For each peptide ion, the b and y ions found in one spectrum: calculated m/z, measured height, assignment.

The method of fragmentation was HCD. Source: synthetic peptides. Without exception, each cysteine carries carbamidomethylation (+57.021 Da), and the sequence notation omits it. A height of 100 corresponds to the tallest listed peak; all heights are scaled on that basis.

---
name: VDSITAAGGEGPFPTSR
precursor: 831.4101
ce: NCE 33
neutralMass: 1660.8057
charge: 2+
msms:
- [1004.480, 100, "y10"]
- [1075.517, 74, "y11"]
- [1247.601, 64, "y13"]
- [761.394, 56, "y7"]
- [1146.554, 50, "y12"]
- [460.251, 42, "y4"]
- [302.135, 36, "b3"]
- [947.458, 27, "y9"]
- [215.103, 22, "b2"]
- [704.373, 16, "y6"]
- [890.437, 10, "y8"]
- [175.119, 7, "y1"]
- [262.151, 6, "y2"]
- [516.266, 4, "b5"]
- [587.304, 4, "b6"]
- [363.199, 3, "y3"]
- [415.219, 3, "b4"]
- [658.341, 3, "b7"]
- [715.362, 3, "b8"]
- [1360.686, 3, "y14"]
- [1447.718, 3, "y15"]
- [538.262, 2, "y11²⁺"]
- [607.320, 2, "y5"]
- [624.304, 1, "y13²⁺"]

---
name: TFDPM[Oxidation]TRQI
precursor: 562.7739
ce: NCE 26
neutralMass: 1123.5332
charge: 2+
msms:
- [761.397, 100, "y6"]
- [876.424, 81, "y7"]
- [381.202, 70, "y6²⁺"]
- [364.150, 46, "b3"]
- [249.123, 38, "b2"]
- [438.716, 30, "y7²⁺"]
- [497.227, 6, "b8²⁺"]
- [517.309, 5, "y4"]
- [416.262, 4, "y3"]
- [512.250, 4, "y8²⁺"]
- [664.345, 4, "y5"]
- [865.387, 3, "b7"]
- [260.160, 2, "y2"]
- [1023.493, 2, "y8"]
- [993.446, 1, "b8"]

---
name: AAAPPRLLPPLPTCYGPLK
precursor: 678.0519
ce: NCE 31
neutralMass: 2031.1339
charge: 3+
msms:
- [935.466, 100, "y8"]
- [790.493, 74, "b8"]
- [444.277, 59, "b9²⁺"]
- [468.236, 42, "y8²⁺"]
- [678.373, 40, "y12²⁺"]
- [621.831, 37, "y11²⁺"]
- [339.208, 32, "b7²⁺"]
- [1097.683, 22, "b11"]
- [910.019, 21, "y16²⁺"]
- [492.803, 17, "b10²⁺"]
- [143.081, 16, "b2"]
- [395.750, 15, "b8²⁺"]
- [1145.602, 15, "y10"]
- [737.365, 14, "y6"]
- [838.413, 14, "y7"]
- [414.271, 11, "y4"]
- [147.113, 9, "y1"]
- [214.119, 8, "b3"]
- [945.537, 8, "y17²⁺"]
- [1242.655, 7, "y11"]
- [549.345, 6, "b11²⁺"]
- [677.409, 6, "b7"]
- [1048.550, 6, "y9"]
- [357.250, 5, "y3"]
- [861.492, 4, "y15²⁺"]
- [260.197, 2, "y2"]
- [311.171, 2, "b4"]
- [573.305, 2, "y10²⁺"]
- [564.325, 1, "b6"]

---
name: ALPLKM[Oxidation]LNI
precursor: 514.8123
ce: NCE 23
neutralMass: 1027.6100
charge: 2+
msms:
- [422.752, 100, "y7²⁺"]
- [844.496, 19, "y7"]
- [185.128, 7, "b2"]
- [634.359, 2, "y5"]
- [747.443, 1, "y6"]
- [897.523, 1, "b8"]

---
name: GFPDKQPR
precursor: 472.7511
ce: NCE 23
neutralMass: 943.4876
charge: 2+
msms:
- [370.706, 100, "y6²⁺"]
- [740.405, 24, "y6"]
- [205.097, 5, "b2"]
- [528.325, 3, "y4"]
- [643.352, 3, "y5"]
- [272.172, 2, "y2"]
- [400.230, 2, "y3"]
- [175.119, 1, "y1"]
- [444.240, 1, "y7²⁺"]

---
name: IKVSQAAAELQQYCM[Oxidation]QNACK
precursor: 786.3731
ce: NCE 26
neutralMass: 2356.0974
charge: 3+
msms:
- [927.348, 100, "y7"]
- [898.499, 97, "b9"]
- [1090.411, 90, "y8"]
- [1218.470, 58, "y9"]
- [307.143, 54, "y2"]
- [1011.583, 54, "b10"]
- [767.317, 42, "y6"]
- [1139.642, 38, "b11"]
- [698.420, 35, "b7"]
- [492.223, 34, "y4"]
- [545.709, 33, "y8²⁺"]
- [769.457, 32, "b8"]
- [634.354, 29, "b12²⁺"]
- [378.181, 28, "y3"]
- [147.113, 27, "y1"]
- [464.178, 25, "y7²⁺"]
- [609.739, 23, "y9²⁺"]
- [449.753, 22, "b9²⁺"]
- [570.325, 22, "b11²⁺"]
- [620.282, 21, "y5"]
- [1267.700, 18, "b12"]
- [627.382, 17, "b6"]
- [242.186, 15, "b2"]
- [506.295, 13, "b10²⁺"]
- [673.768, 13, "y10²⁺"]
- [556.345, 12, "b5"]
- [1346.529, 12, "y10"]
- [730.310, 11, "y11²⁺"]
- [341.255, 10, "b3"]
- [715.886, 10, "b13²⁺"]
- [1025.988, 10, "b18²⁺"]
- [1430.764, 8, "b13"]
- [933.448, 4, "b16²⁺"]
- [990.469, 4, "b17²⁺"]
- [1459.613, 4, "y11"]
- [349.713, 3, "b7²⁺"]
- [869.419, 3, "b15²⁺"]
- [1106.003, 3, "b19²⁺"]

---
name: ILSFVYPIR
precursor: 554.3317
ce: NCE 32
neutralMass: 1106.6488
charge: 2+
msms:
- [881.488, 100, "y7"]
- [548.319, 32, "y4"]
- [647.388, 28, "y5"]
- [227.175, 23, "b2"]
- [794.456, 18, "y6"]
- [385.256, 13, "y3"]
- [994.572, 11, "y8"]
- [175.119, 7, "y1"]
- [314.207, 6, "b3"]
- [288.203, 1, "y2"]
- [397.732, 1, "y6²⁺"]